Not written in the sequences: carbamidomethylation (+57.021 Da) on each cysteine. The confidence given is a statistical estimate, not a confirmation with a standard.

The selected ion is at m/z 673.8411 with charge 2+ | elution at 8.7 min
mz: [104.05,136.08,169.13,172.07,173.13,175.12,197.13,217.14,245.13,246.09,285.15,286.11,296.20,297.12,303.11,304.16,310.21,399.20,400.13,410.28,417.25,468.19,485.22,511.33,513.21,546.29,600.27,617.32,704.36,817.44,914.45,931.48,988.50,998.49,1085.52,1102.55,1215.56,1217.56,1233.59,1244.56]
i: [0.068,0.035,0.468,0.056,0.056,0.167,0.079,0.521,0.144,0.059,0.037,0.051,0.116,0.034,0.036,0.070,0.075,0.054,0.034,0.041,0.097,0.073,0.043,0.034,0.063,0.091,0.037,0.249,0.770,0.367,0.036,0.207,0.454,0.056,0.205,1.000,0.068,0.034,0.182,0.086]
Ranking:
#1 IMNGNLSAEIER (prob. 99%)
Modified residues: none
Calculated monoisotopic mass: 1345.6660 Da
Bonds covered: 11 of 11
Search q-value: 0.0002
Neutral mass: 1345.668 Da
Stretches of unproven order: none
Explained peaks: 104.05 -> Imm-M, 172.07 -> internal NG, 175.12 -> y1, 217.14 -> a2, 245.13 -> b2, 246.09 -> internal MN, 286.11 -> internal NGN, 303.11 -> internal MNG, 304.16 -> y2, 417.25 -> y3, 513.21 -> b5-NH3, 546.29 -> y4, 617.32 -> y5, 704.36 -> y6, 817.44 -> y7, 914.45 -> y8-NH3, 931.48 -> y8, 988.50 -> y9, 1085.52 -> y10-NH3, 1102.55 -> y10, 1233.59 -> y11

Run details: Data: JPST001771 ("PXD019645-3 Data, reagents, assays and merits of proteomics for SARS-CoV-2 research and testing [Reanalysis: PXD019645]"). Conditions of this sample: material: cells. Proteins were proteolysed with trypsin. Data were collected on Orbitrap Fusion Lumos.